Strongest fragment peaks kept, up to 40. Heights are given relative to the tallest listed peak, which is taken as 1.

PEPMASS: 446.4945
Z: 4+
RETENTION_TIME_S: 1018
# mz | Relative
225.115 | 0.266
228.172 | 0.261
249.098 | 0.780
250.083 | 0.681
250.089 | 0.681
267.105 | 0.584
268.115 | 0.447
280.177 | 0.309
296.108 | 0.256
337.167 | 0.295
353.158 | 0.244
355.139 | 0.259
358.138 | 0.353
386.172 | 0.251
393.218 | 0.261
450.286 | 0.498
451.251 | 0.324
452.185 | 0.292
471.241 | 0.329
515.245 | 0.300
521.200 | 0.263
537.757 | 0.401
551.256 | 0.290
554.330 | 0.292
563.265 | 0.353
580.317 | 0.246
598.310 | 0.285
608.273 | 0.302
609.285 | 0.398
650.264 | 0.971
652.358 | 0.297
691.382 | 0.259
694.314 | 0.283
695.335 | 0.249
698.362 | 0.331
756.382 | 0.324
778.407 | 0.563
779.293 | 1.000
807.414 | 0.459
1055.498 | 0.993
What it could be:
* EHLKAHGGENIHIISK 60%
Ion assignments: b(2)-H2O (249.098), b(2) (267.105), internal-GGEN (358.138), internal-HLKA (450.286), b(9)-H2O²⁺ (471.241), b(6)-H2O (698.362), b(7)-NH3 (756.382), b(10)-H2O (1055.498)

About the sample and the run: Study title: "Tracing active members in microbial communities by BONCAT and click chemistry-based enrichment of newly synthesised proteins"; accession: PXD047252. The study covers Saccharomyces cerevisiae and Escherichia coli str. K-12 substr. W3110. Recorded for this sample: extract: newly synthesised protein eluate (amino acid-blocked streptavidin beads). Proteins were subjected to digestion with trypsin. The spectra were recorded on Bruker Daltonics timsTOF series.